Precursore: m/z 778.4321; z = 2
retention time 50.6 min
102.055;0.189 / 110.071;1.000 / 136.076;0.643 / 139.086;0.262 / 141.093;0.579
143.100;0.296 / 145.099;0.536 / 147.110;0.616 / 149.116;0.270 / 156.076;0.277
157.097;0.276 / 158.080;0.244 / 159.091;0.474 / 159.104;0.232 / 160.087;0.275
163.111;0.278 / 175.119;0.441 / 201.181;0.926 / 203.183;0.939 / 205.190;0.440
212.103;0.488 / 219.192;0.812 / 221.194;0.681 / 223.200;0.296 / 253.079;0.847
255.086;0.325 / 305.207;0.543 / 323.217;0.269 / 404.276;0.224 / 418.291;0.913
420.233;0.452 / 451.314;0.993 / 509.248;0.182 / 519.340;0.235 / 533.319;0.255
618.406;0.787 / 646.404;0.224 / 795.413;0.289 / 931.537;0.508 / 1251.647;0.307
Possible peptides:
#1 [+304.2054]-LFN[+0.9840]DFYK[+304.2054] - doubtful
Observed mass: 1554.850 Da
Ions assigned: 451.314: y(1) | 418.291: b(1) | 136.076: imm(Y) | 795.413: b(4)

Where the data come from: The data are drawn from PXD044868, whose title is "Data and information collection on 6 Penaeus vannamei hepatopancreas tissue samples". The sample was prepared from Penaeus vannamei. Proteins were digested with trypsin. The peptides were measured on Q Exactive HF.